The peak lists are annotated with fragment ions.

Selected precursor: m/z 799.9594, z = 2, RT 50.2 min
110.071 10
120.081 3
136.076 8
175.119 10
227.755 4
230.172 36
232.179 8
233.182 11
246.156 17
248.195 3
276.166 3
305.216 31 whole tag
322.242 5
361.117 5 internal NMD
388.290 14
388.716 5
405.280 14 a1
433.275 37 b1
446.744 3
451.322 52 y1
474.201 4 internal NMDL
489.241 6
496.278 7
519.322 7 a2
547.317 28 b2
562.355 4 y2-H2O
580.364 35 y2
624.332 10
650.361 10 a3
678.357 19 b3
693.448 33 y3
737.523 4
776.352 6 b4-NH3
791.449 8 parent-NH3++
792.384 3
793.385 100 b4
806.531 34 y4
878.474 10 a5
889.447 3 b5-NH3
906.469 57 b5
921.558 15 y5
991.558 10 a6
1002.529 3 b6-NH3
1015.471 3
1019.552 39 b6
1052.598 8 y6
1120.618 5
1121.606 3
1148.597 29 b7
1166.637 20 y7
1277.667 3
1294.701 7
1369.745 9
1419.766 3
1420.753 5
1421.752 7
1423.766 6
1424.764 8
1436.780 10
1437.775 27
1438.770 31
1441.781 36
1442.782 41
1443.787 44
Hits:
#1 [TMTpro]-QNMDLLEK[TMTpro] (confidence 99%)
Formula: C57[13C]14H121N13[15N]4O21S
Error: +3.0 ppm
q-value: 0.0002
Source protein: TBC1 domain family member 4 (TBC1D4, O60343)
Location: 1212-1219
Taxon: Homo sapiens
Order not fixed by the main ion series: none

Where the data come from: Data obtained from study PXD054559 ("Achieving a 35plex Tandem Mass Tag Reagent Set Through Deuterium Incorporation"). Sampled organism(s): Homo sapiens. Experimental condition: material: cells. Proteolytic enzyme: trypsin. The experiment used HCD for fragmentation.